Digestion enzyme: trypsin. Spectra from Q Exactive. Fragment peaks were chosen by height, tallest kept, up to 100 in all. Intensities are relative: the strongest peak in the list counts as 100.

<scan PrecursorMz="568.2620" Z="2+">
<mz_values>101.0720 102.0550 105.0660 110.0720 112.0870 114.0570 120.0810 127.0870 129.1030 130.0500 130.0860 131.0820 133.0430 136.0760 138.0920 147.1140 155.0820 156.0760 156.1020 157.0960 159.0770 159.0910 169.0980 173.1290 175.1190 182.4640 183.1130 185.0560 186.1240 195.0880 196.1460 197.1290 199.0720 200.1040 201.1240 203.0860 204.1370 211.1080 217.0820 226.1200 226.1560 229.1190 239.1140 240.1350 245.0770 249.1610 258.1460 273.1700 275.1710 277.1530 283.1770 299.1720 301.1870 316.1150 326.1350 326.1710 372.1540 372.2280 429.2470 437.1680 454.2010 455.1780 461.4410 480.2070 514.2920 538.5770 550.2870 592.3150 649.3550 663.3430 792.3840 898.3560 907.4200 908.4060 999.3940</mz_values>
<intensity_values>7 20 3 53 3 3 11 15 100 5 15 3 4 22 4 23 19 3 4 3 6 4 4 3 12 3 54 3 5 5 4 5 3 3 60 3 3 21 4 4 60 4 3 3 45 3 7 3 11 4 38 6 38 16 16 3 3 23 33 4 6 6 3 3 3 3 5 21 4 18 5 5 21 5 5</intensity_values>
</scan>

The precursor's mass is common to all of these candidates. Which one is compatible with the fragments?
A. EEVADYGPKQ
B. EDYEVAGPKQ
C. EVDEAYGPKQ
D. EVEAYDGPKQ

C. The matched b and y ions number 4 for A, 4 for B, 8 for C and 5 for D.

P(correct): 90%
Labelled peaks: 101.0720 [Q immonium]; 102.0550 [a1]; 130.0500 [y1-NH3]; 136.0760 [Y immonium]; 201.1240 [a2]; 211.1080 [b2-H2O]; 229.1190 [b2]; 258.1460 [y2-NH3]; 275.1710 [y2]; 283.1770 [int(GPK)]; 316.1150 [int(DEA)]; 326.1350 [b3-H2O]; 372.2280 [y3]; 429.2470 [y4]; 455.1780 [b4-H2O]; 592.3150 [y5]; 663.3430 [y6]; 792.3840 [y7]; 907.4200 [y8]